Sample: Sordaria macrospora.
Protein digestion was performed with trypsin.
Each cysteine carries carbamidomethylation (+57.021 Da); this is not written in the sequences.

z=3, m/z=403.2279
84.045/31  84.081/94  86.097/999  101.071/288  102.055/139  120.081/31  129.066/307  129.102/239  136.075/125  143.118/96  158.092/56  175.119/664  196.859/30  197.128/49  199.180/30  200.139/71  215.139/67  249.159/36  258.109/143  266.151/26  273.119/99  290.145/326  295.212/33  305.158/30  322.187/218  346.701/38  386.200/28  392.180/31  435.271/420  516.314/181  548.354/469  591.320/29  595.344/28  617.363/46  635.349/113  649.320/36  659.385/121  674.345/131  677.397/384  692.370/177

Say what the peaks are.
175.12 y1, 290.15 y2, 516.31 y4, 617.36 y5, 200.14 b2, 591.32 b5, 692.37 b6, 158.09 y1-NH3, 273.12 y2-NH3, 386.20 y3-NH3, 295.21 b3-H2O, 674.35 b6-H2O, 197.13 internal TL-H2O, 215.14 internal TL, 392.18 internal LYD, 84.08 Imm-K-NH3, 86.10 Imm-L/I, 136.08 Imm-Y

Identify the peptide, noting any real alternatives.
AKLYDTLIDR 99%
Probably co-isolated: GAEIIFR (2+, m/z 403.23): 129.07 b2, 258.11 b3, 322.19 y2, 435.27 y3, 548.35 y4, 677.40 y5